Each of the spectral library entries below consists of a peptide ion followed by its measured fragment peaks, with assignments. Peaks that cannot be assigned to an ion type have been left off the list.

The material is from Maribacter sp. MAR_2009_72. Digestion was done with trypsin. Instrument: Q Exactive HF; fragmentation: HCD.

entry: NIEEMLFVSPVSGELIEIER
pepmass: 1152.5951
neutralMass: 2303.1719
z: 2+
x: [1818.9771,1687.9313,1574.8459,1427.7750,1328.7080,1310.6985,1241.6753,1224.6583,1144.6265,1045.5510,976.4803,958.5164,877.4113,860.3865,859.3981,772.4625,730.3445,713.3190,712.3324,702.3536,659.3751,617.2587,600.2299,599.2512,589.2625,546.2886,503.2194,486.2198,469.1933,417.2461,392.2010,390.1329,372.1776,372.1223,357.1777,304.1618,259.0925,243.1340,228.1344,200.1395,175.1190]
I: [45,123,402,445,1000,47,653,16,28,82,37,67,81,68,29,48,129,60,30,26,29,142,39,21,27,77,47,198,28,65,16,78,26,34,79,38,55,18,107,95,59]
ion: ["y16","y15","y14","y13","y12","y12-H2O","y11","y11-NH3","y10","y9","b8","y8","b7","b7-NH3","b7-H2O","y6","b6","b6-NH3","b6-H2O","a6","y5","b5","b5-NH3","b5-H2O","a5","y4","int(IEEM)","b4","b4-NH3","y3","int(MLF)","int(EEM)","int(IEE)","int(EEM-H2O)","b3","y2","int(EE)","int(IE)","b2","a2","y1"]
Probability: 0.99